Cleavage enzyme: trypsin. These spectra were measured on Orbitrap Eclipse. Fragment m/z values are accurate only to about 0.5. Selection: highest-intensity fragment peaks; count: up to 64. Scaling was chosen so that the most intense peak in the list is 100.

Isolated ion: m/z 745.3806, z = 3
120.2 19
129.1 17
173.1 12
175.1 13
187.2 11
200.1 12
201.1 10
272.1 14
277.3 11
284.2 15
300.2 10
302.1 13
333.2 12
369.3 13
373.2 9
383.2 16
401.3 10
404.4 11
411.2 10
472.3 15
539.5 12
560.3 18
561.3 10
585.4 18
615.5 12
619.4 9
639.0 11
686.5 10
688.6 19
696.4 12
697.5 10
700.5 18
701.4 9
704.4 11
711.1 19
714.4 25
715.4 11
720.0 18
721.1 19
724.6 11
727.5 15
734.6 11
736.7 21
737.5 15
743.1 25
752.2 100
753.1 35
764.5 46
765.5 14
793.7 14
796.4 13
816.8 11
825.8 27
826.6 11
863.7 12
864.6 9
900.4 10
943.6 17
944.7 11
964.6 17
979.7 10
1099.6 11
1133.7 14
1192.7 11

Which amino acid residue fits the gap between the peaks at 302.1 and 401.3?
A residue mass of 99.1, that of valine (V), matches the observed gap of 99.2.

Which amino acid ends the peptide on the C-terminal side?
Arginine (R).

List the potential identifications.
AETVALFPGQGAQTVGM[+15.9949]GVASAR
Confidence: 99%

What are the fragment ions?
175.1 y1, 333.2 y3, 404.4 y4, 560.3 y6, 964.6 y10, 752.2 y16^2, 825.8 y17^2, 302.1 b3, 401.3 b4, 472.3 b5, 585.4 b6, 686.5 b14^2, 714.4 b7-H2O, 173.1 a2, 704.4 a7, 764.5 y8 or b16^2, 120.2 F immonium, 715.4 b7-H2O+i

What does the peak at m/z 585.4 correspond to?
What appears at m/z 585.4 is b6, namely the first 6 residues (AETVAL), charge 1+.

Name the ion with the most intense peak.
The peak at m/z 752.2 is the ion y16^2, which here means the last 16 residues (PGQGAQTVGMGVASAR), charge 2+.

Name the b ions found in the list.
b3, b4, b5, b6 and b14.